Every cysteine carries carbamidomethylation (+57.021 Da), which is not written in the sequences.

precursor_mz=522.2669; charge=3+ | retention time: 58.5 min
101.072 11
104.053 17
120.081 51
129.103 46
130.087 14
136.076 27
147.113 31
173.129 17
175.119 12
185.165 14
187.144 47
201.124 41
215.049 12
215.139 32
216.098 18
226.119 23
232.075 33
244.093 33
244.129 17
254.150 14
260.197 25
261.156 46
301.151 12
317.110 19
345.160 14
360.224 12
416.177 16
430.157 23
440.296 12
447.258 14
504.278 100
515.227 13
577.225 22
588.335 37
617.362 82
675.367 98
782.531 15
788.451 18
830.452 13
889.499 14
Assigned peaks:
| m/z | ion |
|---|---|
| 120.081 | imm. F |
| 129.103 | y1-H2O |
| 130.087 | y1-NH3 |
| 147.113 | y1 |
| 216.098 | a2 |
| 244.093 | b2 |
| 260.197 | y2 |
| 317.110 | int. SGGD |
| 430.157 | b4 |
| 577.225 | b5 |
| 588.335 | y6 |
| 675.367 | y7 |
| 788.451 | y8 |
| 889.499 | y9 |
Rank 1: NEADFVTLSGGDVLK
Confidence in the match: 0.99
Molecular formula: C68H109N17O25
Theoretical neutral mass: 1563.7781 Da
Share of listed intensity explained: 40%
Protein match: Melanotransferrin-like (LOC116303713, A0A6P8IS45)
Residues: 75-89
Residues the ladder does not order: N1-E2, A3-D4, G10-V13

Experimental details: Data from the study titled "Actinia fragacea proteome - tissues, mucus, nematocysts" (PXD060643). The sample comes from Actinia fragacea. Conditions of this sample: extract: SDT buffer protein extract, trypsin digest. Proteins were proteolysed with trypsin. Recorded with HCD fragmentation (instrument: Q Exactive HF).